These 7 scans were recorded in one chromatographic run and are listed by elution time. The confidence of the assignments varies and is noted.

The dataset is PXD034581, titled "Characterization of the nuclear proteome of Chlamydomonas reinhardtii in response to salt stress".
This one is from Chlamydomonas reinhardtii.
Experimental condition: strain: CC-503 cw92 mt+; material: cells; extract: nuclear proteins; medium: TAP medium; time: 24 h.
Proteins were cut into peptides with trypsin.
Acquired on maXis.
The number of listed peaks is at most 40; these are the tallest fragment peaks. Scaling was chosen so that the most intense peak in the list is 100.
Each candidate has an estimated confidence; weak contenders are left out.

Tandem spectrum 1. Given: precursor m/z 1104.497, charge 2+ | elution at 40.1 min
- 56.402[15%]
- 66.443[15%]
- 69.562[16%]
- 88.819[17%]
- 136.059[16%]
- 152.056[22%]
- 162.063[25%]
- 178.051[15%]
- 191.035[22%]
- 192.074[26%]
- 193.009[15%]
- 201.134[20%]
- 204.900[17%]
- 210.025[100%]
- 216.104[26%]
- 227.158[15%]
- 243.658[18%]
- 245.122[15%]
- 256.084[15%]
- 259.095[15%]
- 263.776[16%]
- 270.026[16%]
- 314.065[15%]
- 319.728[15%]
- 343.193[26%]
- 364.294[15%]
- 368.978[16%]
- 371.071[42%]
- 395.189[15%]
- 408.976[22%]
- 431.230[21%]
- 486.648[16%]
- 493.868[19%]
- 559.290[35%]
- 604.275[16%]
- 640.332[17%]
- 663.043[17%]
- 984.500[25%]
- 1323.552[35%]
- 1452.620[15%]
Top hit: SALAAANSAQGQGDEYDQAANR
Confidence: 60%
Could also be: none found
Peak labels: b(4)+ = 343.19, y(4)+ = 431.23, y(5)+ = 559.29, y(12)+ = 1323.55

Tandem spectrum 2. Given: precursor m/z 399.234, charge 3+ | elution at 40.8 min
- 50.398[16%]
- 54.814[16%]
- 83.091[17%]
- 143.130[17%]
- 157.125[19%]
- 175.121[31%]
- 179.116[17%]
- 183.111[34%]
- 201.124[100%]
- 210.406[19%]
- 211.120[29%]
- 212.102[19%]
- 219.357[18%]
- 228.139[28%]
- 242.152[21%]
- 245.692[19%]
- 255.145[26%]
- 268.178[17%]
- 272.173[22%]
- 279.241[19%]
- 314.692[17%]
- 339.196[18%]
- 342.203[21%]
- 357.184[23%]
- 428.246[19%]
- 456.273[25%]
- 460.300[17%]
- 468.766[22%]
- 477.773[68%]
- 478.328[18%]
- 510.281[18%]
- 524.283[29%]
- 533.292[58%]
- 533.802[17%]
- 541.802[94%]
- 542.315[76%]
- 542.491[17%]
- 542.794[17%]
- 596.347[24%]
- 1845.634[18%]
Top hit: LQVEIARNPR
Confidence: 90%
Could also be: none found
Peak labels: y(1)+ = 175.12, b(2)+ = 242.15, y(2)-NH3+ = 255.15, y(2)+ = 272.17, int VEI = 342.20, y(7)++ = 428.25, y(8)-H2O++ = 468.77, y(8)++ = 477.77, y(9)-NH3++ = 533.29, y(9)++ = 541.80, y(4)+ = 542.32

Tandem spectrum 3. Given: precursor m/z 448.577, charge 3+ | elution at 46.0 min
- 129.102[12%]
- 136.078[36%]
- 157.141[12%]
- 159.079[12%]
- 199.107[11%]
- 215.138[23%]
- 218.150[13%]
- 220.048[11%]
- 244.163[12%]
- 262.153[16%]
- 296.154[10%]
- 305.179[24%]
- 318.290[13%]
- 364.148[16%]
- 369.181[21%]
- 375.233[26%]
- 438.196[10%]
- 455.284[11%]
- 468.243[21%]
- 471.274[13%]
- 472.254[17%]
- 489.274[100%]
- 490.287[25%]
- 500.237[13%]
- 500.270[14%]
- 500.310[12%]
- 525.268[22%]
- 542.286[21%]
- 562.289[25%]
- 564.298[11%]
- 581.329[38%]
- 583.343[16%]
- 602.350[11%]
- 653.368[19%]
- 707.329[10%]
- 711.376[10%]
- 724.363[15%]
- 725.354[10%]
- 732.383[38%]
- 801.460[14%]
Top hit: EGDLKQALNISR
Confidence: 80%
Could also be: none found
Peak labels: a(2)+ = 159.08, y(2)+ = 262.15, y(3)+ = 375.23, y(4)-H2O+ = 471.27, y(4)-NH3+ = 472.25, y(4)+ = 489.27, b(5)-H2O+ = 525.27, y(5)+ = 602.35, b(7)-H2O+ = 724.36, b(7)-NH3+ = 725.35, y(7)+ = 801.46

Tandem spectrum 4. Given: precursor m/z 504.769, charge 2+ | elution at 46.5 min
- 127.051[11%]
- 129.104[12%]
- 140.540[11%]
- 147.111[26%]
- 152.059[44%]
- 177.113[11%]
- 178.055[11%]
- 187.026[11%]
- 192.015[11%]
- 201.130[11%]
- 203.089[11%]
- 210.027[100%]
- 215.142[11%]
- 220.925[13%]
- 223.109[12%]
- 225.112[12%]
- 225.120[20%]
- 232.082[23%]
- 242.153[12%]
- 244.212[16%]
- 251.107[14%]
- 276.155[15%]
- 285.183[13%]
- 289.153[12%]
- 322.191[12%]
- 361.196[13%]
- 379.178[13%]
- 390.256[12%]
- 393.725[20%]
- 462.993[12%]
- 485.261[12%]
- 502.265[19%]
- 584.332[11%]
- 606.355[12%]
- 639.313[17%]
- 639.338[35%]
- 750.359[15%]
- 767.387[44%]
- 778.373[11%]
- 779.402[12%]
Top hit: GALQSYIEK
Confidence: 70%
Could also be: none found
Peak labels: y(1)+ = 147.11, b(3)+ = 242.15, y(2)+ = 276.16, y(5)+ = 639.34, y(6)-NH3+ = 750.36, y(6)+ = 767.39

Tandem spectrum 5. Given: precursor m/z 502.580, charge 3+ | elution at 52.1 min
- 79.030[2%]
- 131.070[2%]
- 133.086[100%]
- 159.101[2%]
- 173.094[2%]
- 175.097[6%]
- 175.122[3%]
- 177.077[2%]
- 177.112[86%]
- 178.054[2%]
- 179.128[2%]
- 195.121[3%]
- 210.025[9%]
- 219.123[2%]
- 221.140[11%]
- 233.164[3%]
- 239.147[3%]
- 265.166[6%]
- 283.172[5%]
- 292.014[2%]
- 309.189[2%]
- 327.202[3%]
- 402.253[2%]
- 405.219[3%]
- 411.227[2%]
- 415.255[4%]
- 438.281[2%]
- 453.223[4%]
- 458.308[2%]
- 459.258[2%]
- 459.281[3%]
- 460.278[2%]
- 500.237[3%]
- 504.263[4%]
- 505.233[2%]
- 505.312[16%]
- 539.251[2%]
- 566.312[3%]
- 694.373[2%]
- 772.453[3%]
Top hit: LDTVHGSETLFMR
Confidence: 40%
Could also be: none found
Peak labels: y(1)+ = 175.12, b(4)-H2O+ = 411.23, y(3)+ = 453.22, y(9)++ = 539.25, y(4)+ = 566.31

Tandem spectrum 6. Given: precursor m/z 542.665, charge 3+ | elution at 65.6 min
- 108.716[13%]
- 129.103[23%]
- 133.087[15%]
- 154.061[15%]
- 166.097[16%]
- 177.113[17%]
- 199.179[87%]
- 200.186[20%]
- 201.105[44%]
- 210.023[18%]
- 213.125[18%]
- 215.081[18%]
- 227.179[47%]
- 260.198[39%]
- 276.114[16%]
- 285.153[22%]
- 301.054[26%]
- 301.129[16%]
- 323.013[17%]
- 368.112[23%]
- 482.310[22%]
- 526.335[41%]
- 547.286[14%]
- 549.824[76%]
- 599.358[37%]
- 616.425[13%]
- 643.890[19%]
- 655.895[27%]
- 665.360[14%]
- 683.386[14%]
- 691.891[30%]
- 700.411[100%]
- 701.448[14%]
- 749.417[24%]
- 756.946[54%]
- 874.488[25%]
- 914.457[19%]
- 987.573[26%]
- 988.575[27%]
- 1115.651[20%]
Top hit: LLNGLKLDGSELLLK
Confidence: 90%
Could also be: none found
Peak labels: y(1)-H2O+ = 129.10, a(2)+ = 199.18, b(2)+ = 227.18, y(2)+ = 260.20, int LNG = 285.15, y(10)-NH3++ = 549.82, y(13)-NH3++ = 691.89, y(13)++ = 700.41, y(14)++ = 756.95, y(8)+ = 874.49, y(9)+ = 987.57, y(9)+ 13C = 988.58, y(10)+ = 1115.65

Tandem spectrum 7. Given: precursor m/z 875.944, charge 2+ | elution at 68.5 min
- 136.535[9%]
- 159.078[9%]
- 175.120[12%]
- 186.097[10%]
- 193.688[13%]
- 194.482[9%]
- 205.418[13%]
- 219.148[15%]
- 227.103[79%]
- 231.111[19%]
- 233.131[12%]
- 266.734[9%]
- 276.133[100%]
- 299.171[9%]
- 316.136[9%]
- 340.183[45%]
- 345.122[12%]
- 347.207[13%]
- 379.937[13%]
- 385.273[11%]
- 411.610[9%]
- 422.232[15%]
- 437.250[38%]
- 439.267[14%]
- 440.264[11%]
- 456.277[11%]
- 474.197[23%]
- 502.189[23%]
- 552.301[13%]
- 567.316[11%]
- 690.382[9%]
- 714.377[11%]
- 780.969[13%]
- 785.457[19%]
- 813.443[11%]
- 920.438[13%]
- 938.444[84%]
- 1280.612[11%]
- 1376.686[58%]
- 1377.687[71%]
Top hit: GAFVPELVPMSADVYR
Confidence: 85%
Could also be: none found
Peak labels: y(1)+ = 175.12, b(3)+ = 276.13, int PEL = 340.18, y(3)+ = 437.25, b(7)+ = 714.38, a(8)+ = 785.46, b(8)+ = 813.44, y(8)-H2O+ = 920.44, y(8)+ = 938.44, y(12)+ = 1376.69, y(12)+ 13C = 1377.69